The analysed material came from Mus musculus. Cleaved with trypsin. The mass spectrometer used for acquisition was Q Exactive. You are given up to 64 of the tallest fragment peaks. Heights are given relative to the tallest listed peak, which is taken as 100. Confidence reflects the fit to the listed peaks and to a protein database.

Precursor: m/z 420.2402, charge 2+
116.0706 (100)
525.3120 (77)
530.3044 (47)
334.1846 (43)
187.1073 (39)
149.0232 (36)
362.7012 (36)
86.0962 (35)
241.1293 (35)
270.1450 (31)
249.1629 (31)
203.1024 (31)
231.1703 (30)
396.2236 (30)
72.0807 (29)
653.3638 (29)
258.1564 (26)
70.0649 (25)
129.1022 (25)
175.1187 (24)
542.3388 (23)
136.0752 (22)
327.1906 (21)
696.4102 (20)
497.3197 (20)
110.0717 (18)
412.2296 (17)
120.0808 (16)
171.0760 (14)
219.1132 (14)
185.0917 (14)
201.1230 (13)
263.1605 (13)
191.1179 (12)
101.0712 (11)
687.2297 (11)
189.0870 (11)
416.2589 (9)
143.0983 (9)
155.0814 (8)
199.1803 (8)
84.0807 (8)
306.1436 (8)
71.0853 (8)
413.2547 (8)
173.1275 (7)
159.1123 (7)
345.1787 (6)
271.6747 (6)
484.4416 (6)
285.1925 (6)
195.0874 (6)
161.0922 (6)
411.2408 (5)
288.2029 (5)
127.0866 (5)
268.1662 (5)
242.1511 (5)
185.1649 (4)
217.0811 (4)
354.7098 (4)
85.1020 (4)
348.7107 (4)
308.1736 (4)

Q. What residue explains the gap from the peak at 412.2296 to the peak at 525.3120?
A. The gap equals 113.0824 and corresponds to leucine or isoleucine (L/I), which has a residue mass of 113.0841.

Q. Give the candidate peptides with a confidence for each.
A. TRPGLQAP - highly likely, 95%

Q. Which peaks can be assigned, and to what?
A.
imm(P)	70.0649
imm(L/I)	86.0962
imm(Q)	101.0712
y1	116.0706
y2	187.1073
b2-NH3	241.1293
b2	258.1564
b5++	263.1605
internal PGL	268.1662
b6++	327.1906
internal PGLQ	396.2236
precursor-H2O++	411.2408
b4	412.2296
a5	497.3197
b5	525.3120
b6	653.3638

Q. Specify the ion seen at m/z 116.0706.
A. m/z 116.0706 is y1: the last residue (P), charge 1+.